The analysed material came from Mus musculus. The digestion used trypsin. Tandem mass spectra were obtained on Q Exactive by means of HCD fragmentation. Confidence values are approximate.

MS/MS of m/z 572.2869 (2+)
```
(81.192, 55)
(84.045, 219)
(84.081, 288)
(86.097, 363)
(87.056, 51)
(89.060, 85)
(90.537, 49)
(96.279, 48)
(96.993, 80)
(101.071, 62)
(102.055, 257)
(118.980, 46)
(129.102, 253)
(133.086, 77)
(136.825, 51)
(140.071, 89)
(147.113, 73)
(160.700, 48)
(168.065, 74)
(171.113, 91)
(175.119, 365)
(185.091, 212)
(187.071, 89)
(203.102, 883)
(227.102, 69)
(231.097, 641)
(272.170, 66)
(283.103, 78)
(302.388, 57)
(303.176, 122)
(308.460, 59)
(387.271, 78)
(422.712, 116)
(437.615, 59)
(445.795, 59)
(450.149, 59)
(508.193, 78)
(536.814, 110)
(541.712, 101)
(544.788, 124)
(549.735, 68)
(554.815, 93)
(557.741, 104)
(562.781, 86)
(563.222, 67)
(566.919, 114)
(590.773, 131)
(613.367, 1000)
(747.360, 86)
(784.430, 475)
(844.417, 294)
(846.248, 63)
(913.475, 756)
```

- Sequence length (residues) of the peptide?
  A total of 10 residues.

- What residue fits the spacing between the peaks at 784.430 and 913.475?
  The residue mass of glutamate (E) is 129.043, which matches the gap of 129.045.

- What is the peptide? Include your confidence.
  TEEGNPEVLR, near certain

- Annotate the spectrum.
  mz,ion
613.367,y5
203.102,a2
913.475,y8
231.097,b2
784.430,y7
175.119,y1
86.097,imm(L/I)
102.055,imm(E)
84.045,imm(E-18)
187.071,int(EG)
387.271,y3
227.102,int(PE)
87.056,imm(N)

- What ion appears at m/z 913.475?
  The peak at m/z 913.475 is the ion y8, which here means the last 8 residues (EGNPEVLR), charge 1+.